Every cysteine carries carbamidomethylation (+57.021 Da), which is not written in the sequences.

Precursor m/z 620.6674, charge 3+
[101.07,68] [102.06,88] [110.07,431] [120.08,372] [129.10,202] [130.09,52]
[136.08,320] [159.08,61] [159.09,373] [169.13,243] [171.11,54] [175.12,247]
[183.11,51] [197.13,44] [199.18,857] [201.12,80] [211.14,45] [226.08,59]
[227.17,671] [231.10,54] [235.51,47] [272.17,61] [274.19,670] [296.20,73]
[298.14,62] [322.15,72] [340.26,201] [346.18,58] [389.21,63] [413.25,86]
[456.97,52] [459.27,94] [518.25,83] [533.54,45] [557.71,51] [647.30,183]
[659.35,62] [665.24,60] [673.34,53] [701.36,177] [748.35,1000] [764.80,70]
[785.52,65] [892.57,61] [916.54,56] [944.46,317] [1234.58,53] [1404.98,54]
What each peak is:
y1 +R: 175.12
y2 +V: 274.19
y3 +D: 389.21
y4 +E: 518.25
y5 +E: 647.30
y6 +T: 748.35
y8 +PV: 944.46
b2 +LI: 227.17
b3 +L: 340.26
b7: 916.54
a2: 199.18
internal-PV-CO: 169.13
internal-VT-H2O: 183.11
internal-PV: 197.13
internal-VT: 201.12
internal-TE: 231.10
internal-LLW: 413.25
immonium E: 102.06
immonium Y: 136.08
immonium W: 159.09
Candidate: LILLWYNPVTEEDVR
P(correct): 99%
Backbone bonds with an ion: 9 of 14
Protein: Non-SMC condensin I complex, subunit G (Ncapg, E9PWG6)
Position in protein: 731-745
Neutral mass: 1858.980 Da

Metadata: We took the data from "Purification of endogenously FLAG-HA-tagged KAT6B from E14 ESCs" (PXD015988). This sample is of Mus musculus origin. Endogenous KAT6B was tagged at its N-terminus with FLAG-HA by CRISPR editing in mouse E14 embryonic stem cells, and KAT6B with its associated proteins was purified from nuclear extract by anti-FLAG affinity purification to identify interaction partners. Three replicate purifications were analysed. Sample conditions: strain: E14 embryonic stem cells; material: nuclear extract; genotype: endogenous N-terminal FLAG-HA-tagged Kat6b; treatment: FLAG affinity purification, bait KAT6B; extract: anti-FLAG pull-down eluate, in-gel trypsin digest. The protease used was trypsin. These are HCD spectra acquired on Orbitrap Fusion Lumos.